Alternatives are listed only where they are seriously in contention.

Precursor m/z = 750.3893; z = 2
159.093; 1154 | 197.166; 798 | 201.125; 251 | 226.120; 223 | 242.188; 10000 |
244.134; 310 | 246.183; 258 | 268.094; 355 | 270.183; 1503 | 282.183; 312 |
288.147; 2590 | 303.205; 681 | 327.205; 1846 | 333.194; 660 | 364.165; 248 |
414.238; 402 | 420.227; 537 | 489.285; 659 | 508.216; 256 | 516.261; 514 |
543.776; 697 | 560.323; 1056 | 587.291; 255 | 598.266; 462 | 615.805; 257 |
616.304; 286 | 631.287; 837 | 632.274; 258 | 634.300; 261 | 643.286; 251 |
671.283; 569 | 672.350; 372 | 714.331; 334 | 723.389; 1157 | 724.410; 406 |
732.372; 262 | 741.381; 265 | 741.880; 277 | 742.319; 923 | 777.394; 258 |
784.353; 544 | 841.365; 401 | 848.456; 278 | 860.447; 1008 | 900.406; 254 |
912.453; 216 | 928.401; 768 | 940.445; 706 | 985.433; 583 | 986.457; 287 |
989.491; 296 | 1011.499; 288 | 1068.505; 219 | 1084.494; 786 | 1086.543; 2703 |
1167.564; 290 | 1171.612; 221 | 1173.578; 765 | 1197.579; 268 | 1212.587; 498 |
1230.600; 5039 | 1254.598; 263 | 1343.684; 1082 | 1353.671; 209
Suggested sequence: (+57.02)-VIGSPEHYAWGVK (tentative)
Annotated peaks: Imm-W (159.093), a2 (242.188), y2 (246.183), b2 (270.183), y3 (303.205), b3 (327.205), int PEH (364.165), b4 (414.238), y4 (489.285), y9²⁺ (543.776), y5 (560.323), y10²⁺ (587.291), int PEHYA (598.266), y11²⁺ (615.805), y11²⁺+i (616.304), y12²⁺ (672.350), y6 (723.389), p-H2O²⁺ (741.381), p-NH3²⁺ (741.880), b7 (777.394), y7 (860.447), y8 (989.491), b9 (1011.499), y9 (1086.543), y10 (1173.578), b10 (1197.579), y11-H2O (1212.587), y11 (1230.600), b11 (1254.598), y12 (1343.684), b12 (1353.671)

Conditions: Organism(s): Bombyx mori. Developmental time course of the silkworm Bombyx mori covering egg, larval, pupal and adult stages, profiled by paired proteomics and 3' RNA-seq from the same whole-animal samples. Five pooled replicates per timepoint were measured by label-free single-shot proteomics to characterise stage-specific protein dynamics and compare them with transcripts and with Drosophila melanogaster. Protein cleavage by trypsin. Mass spectrometer: Orbitrap Exploris 480. Fragmentation method: HCD.